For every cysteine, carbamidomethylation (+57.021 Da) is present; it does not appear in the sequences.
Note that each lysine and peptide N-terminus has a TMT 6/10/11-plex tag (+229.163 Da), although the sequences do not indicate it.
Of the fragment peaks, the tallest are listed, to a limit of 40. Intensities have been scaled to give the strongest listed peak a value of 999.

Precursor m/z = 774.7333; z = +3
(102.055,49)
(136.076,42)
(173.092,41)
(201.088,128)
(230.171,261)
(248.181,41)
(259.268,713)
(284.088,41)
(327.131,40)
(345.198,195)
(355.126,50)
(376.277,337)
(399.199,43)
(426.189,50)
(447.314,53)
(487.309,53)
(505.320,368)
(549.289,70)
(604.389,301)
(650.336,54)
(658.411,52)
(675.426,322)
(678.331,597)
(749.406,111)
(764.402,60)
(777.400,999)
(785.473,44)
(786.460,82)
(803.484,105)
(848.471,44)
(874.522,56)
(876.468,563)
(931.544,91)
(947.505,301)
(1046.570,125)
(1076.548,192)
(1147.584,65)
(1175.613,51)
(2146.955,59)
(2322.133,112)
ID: N(deam)GFEVVAEAEN(deam)GAQAVEK
Estimated confidence: very high
Mods: deamidation on N1 and deamidation on N11
Molecular formula: C95[13C]8H162N22[15N]2O36
Error: -0.5 ppm
Protein: Chemotaxis protein CheY (cheY, P24072)
Position in protein: 25-42
Taxon: Bacillus subtilis
Neutral mass: 2321.178 Da
Stretches of unproven order: G2-F3
Matched peaks:
mz,ion
777.400,b5
678.331,b4
876.468,b6
505.320,y2
376.277,y1
675.426,y4
947.505,b7
604.389,y3
230.171,whole tag
345.198,b1
1076.548,b8
201.088,int. AE
1046.570,y8
749.406,a5
803.484,y5
931.544,y7
786.460,y5-NH3
549.289,b3
1147.584,b9
764.402,y13-H2O 2+
874.522,y6
650.336,a4
487.309,y2-H2O
1175.613,y9
102.055,E immonium
848.471,a6
785.473,y5-H2O
173.092,int. AE-CO

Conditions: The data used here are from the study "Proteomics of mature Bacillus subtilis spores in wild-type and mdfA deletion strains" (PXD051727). Derived from Bacillus subtilis PY79. The sample: strain: PY79; material: mature spores; extract: high pH reversed-phase peptide fraction; fraction: 1. Proteolysis: trypsin. Instrument: Orbitrap Fusion.